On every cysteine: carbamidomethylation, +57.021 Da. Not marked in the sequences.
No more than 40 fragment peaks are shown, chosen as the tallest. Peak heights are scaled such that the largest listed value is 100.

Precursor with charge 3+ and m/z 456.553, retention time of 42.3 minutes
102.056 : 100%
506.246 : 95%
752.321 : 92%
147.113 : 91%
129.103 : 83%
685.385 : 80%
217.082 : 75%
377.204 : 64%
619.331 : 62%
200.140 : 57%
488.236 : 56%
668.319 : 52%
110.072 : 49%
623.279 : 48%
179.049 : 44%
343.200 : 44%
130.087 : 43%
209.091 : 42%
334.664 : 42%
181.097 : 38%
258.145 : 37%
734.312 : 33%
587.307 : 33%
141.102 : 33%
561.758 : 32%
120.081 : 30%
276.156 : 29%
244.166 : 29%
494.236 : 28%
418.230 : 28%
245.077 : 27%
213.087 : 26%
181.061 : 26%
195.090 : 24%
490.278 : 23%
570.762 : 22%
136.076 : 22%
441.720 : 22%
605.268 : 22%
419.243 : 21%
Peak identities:
* 102.06 = immonium E
* 110.07 = immonium H
* 129.10 = y1-H2O
* 130.09 = y1-NH3
* 147.11 = y1
* 200.14 = a2
* 258.15 = y2-H2O
* 276.16 = y2
* 441.72 = y8++
* 506.25 = y9++
* 561.76 = y10-H2O++
* 570.76 = y10++
* 587.31 = y5
* 605.27 = b5-H2O
* 623.28 = b5
Hits:
- NIEEHASPDVEK 99%
Calculated mass: 1366.6365 Da | Explained intensity: 42% | Bonds covered: 7 of 11 | Observed mass: 1366.637 Da
Likely co-fragmented peptide: LGHGEEELETEK (3+, m/z 457.55): y3 377.20, b5 494.24, y5 619.33, b7 752.32

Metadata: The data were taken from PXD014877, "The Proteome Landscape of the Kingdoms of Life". Sample conditions: organism: Gallus gallus; fraction: high-pH fraction 7. Cleaved with trypsin. The measurements used Q Exactive as the mass spectrometer and HCD for fragmentation.